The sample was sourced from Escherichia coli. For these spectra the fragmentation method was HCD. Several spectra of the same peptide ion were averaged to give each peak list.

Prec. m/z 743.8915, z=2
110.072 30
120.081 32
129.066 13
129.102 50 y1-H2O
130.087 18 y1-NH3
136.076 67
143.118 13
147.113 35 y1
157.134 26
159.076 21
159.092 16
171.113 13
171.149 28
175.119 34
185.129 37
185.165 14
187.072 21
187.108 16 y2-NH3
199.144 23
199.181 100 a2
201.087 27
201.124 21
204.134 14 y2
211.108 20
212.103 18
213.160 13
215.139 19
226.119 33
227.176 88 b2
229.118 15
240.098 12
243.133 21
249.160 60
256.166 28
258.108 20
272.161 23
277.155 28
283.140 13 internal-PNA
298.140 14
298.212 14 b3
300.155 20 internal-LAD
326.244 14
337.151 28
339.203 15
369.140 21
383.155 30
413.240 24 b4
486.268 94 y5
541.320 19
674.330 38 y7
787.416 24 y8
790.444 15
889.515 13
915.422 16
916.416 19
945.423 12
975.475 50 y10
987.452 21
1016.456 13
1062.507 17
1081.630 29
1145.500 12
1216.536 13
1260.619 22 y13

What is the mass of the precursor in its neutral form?
1485.768 Da, calculated as (m/z − 1.00728) × 2.

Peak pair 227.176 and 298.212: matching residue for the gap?
Subtraction gives 71.036, which matches the residue mass of alanine (A) (71.037).

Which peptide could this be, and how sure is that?
LLADVGMLGMPNAGK, 99%

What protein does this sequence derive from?
GTPase ObgE/CgtA (obgE, P42641), residues 158 to 172.

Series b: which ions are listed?
b2, b3 and b4.

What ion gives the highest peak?
m/z 199.181: a2, the first 2 residues (LL), charge 1+, minus CO.